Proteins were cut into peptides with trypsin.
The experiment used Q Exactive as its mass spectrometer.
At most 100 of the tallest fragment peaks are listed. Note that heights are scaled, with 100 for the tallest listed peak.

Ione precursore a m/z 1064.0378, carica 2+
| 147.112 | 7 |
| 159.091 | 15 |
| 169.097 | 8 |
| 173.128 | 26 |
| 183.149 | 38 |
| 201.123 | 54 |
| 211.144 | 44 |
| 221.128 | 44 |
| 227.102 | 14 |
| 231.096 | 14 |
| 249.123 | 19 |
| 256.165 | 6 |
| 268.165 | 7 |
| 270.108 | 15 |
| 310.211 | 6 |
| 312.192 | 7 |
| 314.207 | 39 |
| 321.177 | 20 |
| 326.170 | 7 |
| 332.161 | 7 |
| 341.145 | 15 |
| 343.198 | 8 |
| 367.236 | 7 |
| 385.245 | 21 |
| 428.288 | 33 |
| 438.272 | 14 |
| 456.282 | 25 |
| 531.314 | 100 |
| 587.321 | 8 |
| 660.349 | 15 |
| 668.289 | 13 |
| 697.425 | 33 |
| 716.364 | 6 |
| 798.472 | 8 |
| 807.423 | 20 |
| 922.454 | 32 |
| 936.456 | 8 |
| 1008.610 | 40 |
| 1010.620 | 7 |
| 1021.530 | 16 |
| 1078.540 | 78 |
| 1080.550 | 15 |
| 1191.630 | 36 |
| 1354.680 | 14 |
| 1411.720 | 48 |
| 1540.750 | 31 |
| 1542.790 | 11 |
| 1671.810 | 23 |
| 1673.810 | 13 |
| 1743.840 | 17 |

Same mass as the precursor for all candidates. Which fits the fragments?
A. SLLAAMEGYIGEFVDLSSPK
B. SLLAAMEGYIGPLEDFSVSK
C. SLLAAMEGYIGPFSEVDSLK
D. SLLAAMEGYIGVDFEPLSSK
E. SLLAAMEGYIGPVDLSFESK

Which one? D, SLLAAMEGYIGVDFEPLSSK. Series b and y, matched ions: 16 for A, 15 for B, 15 for C, 20 for D and 15 for E.

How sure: 99%
Marked peaks: 147.112 [y1]; 321.177 [y3]; 531.314 [y5]; 660.349 [y6]; 807.423 [y7]; 922.454 [y8]; 1021.530 [y9]; 1078.540 [y10]; 1191.630 [y11]; 1354.680 [y12]; 1411.720 [y13]; 1540.750 [y14]; 1671.810 [y15]; 201.123 [b2]; 314.207 [b3]; 385.245 [b4]; 456.282 [b5]; 587.321 [b6]; 716.364 [b7]; 936.456 [b9]; 367.236 [b4-H2O]; 438.272 [b5-H2O]; 173.128 [a2]; 428.288 [a5]; 183.149 [int. PL-CO]; 211.144 [int. PL]; 227.102 [int. EP]; 256.165 [int. LAA]